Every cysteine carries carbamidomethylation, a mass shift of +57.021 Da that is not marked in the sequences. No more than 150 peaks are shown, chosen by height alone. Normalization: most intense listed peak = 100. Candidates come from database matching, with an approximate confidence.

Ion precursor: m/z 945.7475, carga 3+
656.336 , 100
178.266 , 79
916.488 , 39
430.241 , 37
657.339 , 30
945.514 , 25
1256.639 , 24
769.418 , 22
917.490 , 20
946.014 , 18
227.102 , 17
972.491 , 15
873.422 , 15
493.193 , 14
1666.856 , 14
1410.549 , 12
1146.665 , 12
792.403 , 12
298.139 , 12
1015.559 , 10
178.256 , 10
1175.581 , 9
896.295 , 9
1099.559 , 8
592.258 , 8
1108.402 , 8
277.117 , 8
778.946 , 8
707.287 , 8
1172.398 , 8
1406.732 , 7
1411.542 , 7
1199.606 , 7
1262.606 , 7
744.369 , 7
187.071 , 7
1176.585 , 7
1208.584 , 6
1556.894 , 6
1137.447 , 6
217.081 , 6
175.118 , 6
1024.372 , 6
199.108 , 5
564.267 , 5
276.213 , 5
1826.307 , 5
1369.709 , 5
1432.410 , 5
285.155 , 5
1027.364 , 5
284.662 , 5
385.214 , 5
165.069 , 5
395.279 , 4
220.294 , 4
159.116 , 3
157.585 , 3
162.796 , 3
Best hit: TDFEVDSDDLSGEYSCVFLPEPTGR
ID confidence: very strong, 99%
Modified residues: only the fixed ones
Molecular formula: C122H179N29O47S
Matched intensity: 52%
Bonds covered: 15 of 24
Source protein: Basigin (BSG, A0A8I5NG23)
Precursor neutral mass: 2834.221 Da
Stretches of unproven order: T1-D2, F3-E4, S7-D9, S11-E13, P20-E21, P22-G24
Fragment matches: y6 (656.336), y8 (916.488), y4 (430.241), y6 M+1 (657.339), y7 (769.418), y8 M+1 (917.490), PE internal (227.102), b4 (493.193), b13 (1410.549), y9 (1015.559), y10 (1175.581), b5 (592.258), FE internal (277.117), b6 (707.287), b13 M+1 (1411.542), y11 (1262.606), GE internal (187.071), y10 M+1 (1176.585), b10 (1137.447), b2 (217.081), y1 (175.118), b9 (1024.372), PT internal (199.108), a5 (564.267), y7++ (385.214)

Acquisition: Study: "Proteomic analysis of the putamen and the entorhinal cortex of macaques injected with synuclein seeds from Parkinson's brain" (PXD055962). Recorded for this sample: organism: Papio (baboon). The proteins had been digested by trypsin. Data were collected with HCD fragmentation on Orbitrap Fusion Lumos.